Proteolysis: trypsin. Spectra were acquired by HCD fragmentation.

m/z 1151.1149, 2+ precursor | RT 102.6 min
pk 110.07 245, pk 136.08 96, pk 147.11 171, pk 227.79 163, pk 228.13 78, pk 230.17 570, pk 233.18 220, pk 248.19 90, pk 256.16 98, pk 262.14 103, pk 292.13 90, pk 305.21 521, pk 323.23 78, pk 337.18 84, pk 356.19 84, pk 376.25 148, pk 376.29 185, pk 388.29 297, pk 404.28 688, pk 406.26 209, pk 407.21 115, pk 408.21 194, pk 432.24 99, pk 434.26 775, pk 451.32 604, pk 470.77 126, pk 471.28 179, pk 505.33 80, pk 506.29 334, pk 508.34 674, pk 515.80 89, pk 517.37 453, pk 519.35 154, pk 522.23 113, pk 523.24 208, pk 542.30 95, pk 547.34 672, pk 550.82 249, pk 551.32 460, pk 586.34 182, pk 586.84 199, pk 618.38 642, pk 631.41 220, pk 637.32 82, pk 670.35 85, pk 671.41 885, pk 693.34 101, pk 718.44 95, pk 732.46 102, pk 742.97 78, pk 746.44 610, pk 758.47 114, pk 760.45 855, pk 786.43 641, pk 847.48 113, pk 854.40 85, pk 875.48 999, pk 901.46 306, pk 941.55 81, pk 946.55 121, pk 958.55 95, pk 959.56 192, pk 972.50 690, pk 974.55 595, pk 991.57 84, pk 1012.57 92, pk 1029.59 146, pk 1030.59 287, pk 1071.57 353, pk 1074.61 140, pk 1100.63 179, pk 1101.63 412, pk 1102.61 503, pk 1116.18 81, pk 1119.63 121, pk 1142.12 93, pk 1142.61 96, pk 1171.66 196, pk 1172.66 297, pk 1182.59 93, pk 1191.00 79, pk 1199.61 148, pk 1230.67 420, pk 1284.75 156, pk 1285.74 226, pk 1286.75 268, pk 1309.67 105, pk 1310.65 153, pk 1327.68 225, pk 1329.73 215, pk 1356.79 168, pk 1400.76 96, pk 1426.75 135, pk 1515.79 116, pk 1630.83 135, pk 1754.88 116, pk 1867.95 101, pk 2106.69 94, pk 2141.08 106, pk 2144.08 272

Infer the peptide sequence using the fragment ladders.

In neutral form, the 2+ precursor at m/z 1151.1149 has a mass of 2300.215 Da.

From the C-terminus, the y series, with water plus one proton (19.018) as its origin:
y1 451.32: +432.30 = K(+304.21)
y2 508.34: +57.02 = G
y3 671.41: +163.07 = Y
y4 786.43: +115.02 = D
y5 901.46: +115.03 = D
y6 972.50: +71.04 = A
y7 1071.57: +99.07 = V
y8 1199.61: +128.04 = Q
y9 1327.68: +128.07 = Q
y10 1426.75: +99.07 = V
y ion 1754.88: +328.13 = a gap, not read here
y ion 1867.95: +113.07 = L/I
Last y ion to whole peptide (MH+): 433.27 = E with the terminal +304.21

Here is the b series, read from the N-terminus and starting from a proton (1.007):
b1 434.26: +433.25 = E with the terminal +304.21
b2 547.34: +113.08 = L/I
b3 618.38: +71.04 = A
b4 746.44: +128.06 = Q
b5 875.48: +129.04 = maybe E
b6 974.55: +99.07 = V
b7 1102.61: +128.06 = Q
b8 1230.67: +128.06 = Q
b9 1329.73: +99.06 = V
b10 1400.76: +71.03 = A
b11 1515.79: +115.03 = D
b12 1630.83: +115.04 = D
Last b ion to MH+ minus water: 652.38 = a gap, not read here

Together the steps give (tmtpro)-ELAQ[gap 129.04]VQQVADDYGK(tmtpro), with each open stretch written as its mass. Any L could be I.

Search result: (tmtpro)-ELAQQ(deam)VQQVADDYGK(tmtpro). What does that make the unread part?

129.04: Q(deam), 129.043 by calculation
Calculated mass 2300.215 Da; observed 2300.215 Da.

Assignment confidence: 98%
Fragment ions: 451.32: y1 +K(tmtpro), 508.34: y2 +G, 671.41: y3 +Y, 786.43: y4 +D, 901.46: y5 +D, 972.50: y6 +A, 1071.57: y7 +V, 1199.61: y8 +Q, 1327.68: y9 +Q, 1426.75: y10 +V, 1754.88: y13 +AQQ(deam), 1867.95: y14 +L, 434.26: b1 +(tmtpro)-E, 547.34: b2 +L, 618.38: b3 +A, 746.44: b4 +Q, 875.48: b5 +Q(deam), 974.55: b6 +V, 1102.61: b7 +Q, 1230.67: b8 +Q, 1329.73: b9 +V, 1400.76: b10 +A, 1515.79: b11 +D, 1630.83: b12 +D, 1182.59: y8-NH3, 1309.67: y9-H2O, 1310.65: y9-NH3, 406.26: a1, 519.35: a2, 718.44: a4, 847.48: a5, 946.55: a6, 1074.61: a7, 1142.12: prec-H2O 2+, 1142.61: prec-NH3 2+, 228.13: int(VQ), 356.19: int(VQQ), 136.08: immonium Y, 305.21: whole tag